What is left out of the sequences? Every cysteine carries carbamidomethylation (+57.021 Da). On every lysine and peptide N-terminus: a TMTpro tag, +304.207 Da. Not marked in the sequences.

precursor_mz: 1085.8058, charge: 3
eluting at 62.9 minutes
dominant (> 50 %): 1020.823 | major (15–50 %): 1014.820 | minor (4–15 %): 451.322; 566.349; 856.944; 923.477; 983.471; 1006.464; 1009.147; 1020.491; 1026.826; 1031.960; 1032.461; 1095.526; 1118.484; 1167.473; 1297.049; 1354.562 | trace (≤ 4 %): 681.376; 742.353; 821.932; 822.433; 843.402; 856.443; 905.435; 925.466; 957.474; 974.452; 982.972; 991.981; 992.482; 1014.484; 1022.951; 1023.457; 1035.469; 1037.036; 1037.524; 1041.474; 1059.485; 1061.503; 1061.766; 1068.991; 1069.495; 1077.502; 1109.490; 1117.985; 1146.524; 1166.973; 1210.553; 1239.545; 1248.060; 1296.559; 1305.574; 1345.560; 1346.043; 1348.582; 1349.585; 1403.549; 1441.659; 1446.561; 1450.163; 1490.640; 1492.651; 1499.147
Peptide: CNYTYAS[Phospho]SDS[Phospho]KDGDNQDDK (probable)
Modified residues: phosphorylation on S7 and phosphorylation on S10
Formula: C110[13C]21H204N28[15N]6O55P2S
Precursor mass error: +0.7 ppm
Bond coverage: 12 of 18
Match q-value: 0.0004
Measured neutral mass: 3254.396 Da
Residues the ladder does not order: C1-Y3, S7-D9, G13-D14, N15-Q16
Peak labels:
451.32	y1
566.35	y2
681.38	y3
742.35	b3
821.93	y9(2+)
822.43	y9(2+) isotope
843.40	b4
856.44	y10-H3PO4(2+)
856.94	y10-H3PO4(2+) isotope
905.44	y10(2+)
923.48	y5
957.47	y12-H3PO4(2+)
974.45	b11-H3PO4(2+)
1006.46	b5
1020.49	y6-H2O
1031.96	b12-H3PO4(2+)
1032.46	b12-H3PO4(2+) isotope
1059.49	b6-H2O
1077.50	b6
1095.53	y7
1117.99	b14-H3PO4(2+)
1146.52	b7-H3PO4
1166.97	b14(2+)
1167.47	b14(2+) isotope
1210.55	y8
1296.56	b17-H3PO4(2+)
1348.58	b9-H3PO4
1349.59	b9-H3PO4 isotope
1446.56	b9

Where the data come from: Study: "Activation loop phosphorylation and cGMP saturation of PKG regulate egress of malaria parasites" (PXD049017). Species sampled: Plasmodium falciparum 3D7. Conditions of this sample: strain: 3D7; material: schizonts; treatment: compound 2 for 2 h then washout for 15 min; extract: phosphopeptides (SMOAC TiO2 and Fe-NTA), high pH reversed-phase fraction; tmt mix: PKG-GFP control, pkg T695A and pkg T695E lines (rapamycin treated), 3 biological x 2 technical replicates; fraction: 4. Protein digestion was performed with trypsin. Spectra were recorded on Orbitrap Eclipse using CID fragmentation.